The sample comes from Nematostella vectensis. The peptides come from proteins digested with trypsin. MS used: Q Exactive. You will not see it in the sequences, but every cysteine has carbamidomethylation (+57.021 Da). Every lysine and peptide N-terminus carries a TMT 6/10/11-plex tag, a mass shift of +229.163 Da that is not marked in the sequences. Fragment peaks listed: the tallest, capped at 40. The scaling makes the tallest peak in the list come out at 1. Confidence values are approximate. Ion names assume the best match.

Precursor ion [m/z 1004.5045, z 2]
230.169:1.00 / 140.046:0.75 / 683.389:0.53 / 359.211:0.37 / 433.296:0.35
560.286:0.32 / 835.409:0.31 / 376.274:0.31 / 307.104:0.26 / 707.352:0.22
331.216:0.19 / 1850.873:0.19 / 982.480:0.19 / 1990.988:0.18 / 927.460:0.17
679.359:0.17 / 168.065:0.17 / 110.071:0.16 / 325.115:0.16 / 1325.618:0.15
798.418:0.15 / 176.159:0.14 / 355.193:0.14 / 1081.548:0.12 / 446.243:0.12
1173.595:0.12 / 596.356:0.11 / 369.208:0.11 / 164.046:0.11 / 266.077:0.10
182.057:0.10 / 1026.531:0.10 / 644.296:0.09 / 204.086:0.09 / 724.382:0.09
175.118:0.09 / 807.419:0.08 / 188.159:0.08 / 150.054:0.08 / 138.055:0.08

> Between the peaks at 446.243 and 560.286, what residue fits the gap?
The residue matching the gap of 114.043 is asparagine (N), residue mass 114.043.

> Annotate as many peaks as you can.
{"intact tag": 230.169, "a1": 331.216, "b1": 359.211, "y1": 376.274, "y2": 433.296, "b2": 446.243, "b3": 560.286, "y3": 596.356, "a4": 679.359, "y4": 683.389, "b4": 707.352, "y5": 798.418, "a5": 807.419, "b5": 835.409, "y6": 927.460, "b6": 982.480, "y7": 1026.531, "b7": 1081.548, "y8": 1173.595, "b9": 1325.618}

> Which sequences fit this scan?
ESNFQFVEDSYGK
Confidence: high, 99%

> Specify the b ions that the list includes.
b1, b2, b3, b4, b5, b6, b7 and b9.

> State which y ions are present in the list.
y1, y2, y3, y4, y5, y6, y7 and y8.